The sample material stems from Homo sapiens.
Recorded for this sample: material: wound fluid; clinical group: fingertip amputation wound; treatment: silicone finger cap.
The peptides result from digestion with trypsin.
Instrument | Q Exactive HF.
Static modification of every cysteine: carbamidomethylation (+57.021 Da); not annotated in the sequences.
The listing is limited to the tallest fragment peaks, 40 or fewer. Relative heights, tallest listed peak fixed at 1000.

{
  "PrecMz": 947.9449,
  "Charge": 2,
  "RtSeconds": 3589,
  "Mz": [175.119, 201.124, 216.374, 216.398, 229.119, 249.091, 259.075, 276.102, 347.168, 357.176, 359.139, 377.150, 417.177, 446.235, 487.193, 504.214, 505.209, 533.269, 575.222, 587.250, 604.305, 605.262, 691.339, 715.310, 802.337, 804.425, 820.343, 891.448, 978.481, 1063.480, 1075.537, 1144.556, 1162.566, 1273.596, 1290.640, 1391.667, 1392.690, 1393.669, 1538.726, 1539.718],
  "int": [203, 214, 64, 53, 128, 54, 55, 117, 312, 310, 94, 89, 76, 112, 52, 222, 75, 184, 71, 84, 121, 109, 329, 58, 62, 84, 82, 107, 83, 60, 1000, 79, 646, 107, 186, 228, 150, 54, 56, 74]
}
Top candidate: DIQM(+15.99)TQSPSSLSASVGDR
P(correct): 0.99
PTMs: oxidation on M4; Formula: C75H127N23O32S; Monoisotopic mass: 1893.8738 Da; Precursor error: +0.8 ppm; Share of listed intensity explained: 91%
Peak assignments: y1 175.119, a2 201.124, b2 229.119, int. M(+15.99)T 249.091, int. QM(+15.99) 276.102, y3 347.168, b3 357.176, int. QM(+15.99)T-H2O 359.139, int. QM(+15.99)T 377.150, y4 446.235, b4-NH3 487.193, b4 504.214, int. QM(+15.99)TQ 505.209, y5 533.269, b5-H2O 587.250, y6 604.305, b5 605.262, y7 691.339, b6-H2O 715.310, b7-H2O 802.337, y8 804.425, b7 820.343, y9 891.448, y10 978.481, y11 1075.537, y12-H2O 1144.556, y12 1162.566, b12-H2O 1273.596, y13 1290.640, y14 1391.667, y15 1538.726, y15 iso1 1539.718